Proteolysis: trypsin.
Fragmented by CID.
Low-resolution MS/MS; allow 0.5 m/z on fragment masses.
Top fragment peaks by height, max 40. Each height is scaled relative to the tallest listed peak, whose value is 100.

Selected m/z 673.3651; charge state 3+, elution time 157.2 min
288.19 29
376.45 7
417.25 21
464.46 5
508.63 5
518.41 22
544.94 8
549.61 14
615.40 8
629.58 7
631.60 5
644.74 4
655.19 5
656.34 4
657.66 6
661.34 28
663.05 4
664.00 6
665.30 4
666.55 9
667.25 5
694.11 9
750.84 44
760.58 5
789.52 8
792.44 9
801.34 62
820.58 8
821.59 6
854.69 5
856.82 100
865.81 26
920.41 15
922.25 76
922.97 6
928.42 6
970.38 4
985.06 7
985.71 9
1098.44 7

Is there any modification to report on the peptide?
Yes, modified as follows: a TMT 6/10/11-plex tag on the N-terminus and carbamidomethylation on C9.

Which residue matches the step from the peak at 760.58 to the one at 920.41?
The gap equals 159.83 and corresponds to cysteine (C) with carbamidomethylation, which has a residue mass of 160.03.

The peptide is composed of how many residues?
Residues: 15.

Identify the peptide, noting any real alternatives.
(tmt)-IMSIDPVLC(cam)ELTELR (0.99)

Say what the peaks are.
y2 288.19
y3 417.25
y4 518.41
b8²⁺ 549.61
y10²⁺ 615.40
y11-H2O²⁺ 664.00
b11²⁺ 750.84
y6 760.58
b5 789.52
b12-H2O²⁺ 792.44
b12²⁺ 801.34
b13-H2O²⁺ 856.82
b13²⁺ 865.81
y7 920.41
b14²⁺ 922.25
b7 985.71